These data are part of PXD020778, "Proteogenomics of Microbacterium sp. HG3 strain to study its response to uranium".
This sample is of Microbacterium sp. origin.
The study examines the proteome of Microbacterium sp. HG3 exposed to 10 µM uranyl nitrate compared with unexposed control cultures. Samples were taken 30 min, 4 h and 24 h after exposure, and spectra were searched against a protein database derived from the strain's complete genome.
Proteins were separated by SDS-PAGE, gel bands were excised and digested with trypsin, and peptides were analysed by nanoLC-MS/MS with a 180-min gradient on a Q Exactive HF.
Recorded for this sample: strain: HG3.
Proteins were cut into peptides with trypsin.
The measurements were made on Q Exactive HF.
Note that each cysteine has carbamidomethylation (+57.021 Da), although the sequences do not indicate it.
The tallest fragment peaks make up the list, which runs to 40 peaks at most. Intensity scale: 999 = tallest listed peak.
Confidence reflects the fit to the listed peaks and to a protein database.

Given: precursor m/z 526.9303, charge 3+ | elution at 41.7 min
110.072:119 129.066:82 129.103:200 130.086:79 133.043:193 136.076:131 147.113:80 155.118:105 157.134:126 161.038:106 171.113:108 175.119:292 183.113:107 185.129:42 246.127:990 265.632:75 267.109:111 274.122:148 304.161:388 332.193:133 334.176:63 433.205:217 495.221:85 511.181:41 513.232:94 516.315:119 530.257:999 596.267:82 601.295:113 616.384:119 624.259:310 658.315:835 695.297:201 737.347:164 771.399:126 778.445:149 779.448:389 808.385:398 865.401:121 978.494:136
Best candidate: LDEHEIALGAPEER (secure)
PTMs: none; Calculated monoisotopic mass: 1577.7686 Da; Precursor mass error: +0.3 ppm; Bonds covered: 10 of 13; Precursor neutral mass: 1577.769 Da
Peak annotations:
m/z 530.26: y4+
m/z 658.32: y6+
m/z 808.39: b7+
m/z 304.16: y2+
m/z 624.26: b5+
m/z 175.12: y1+
m/z 433.21: y3+
m/z 737.35: b6+
m/z 978.49: b9+
m/z 157.13: internal IA-CO
m/z 771.40: y7+
m/z 110.07: imm. H
m/z 601.30: y5+
m/z 267.11: internal EH
m/z 171.11: internal LG
m/z 513.23: y4-NH3+
m/z 495.22: b4+
m/z 596.27: a5+
m/z 129.07: internal GA
m/z 265.63: y4++
m/z 185.13: internal IA
m/z 511.18: internal DEHE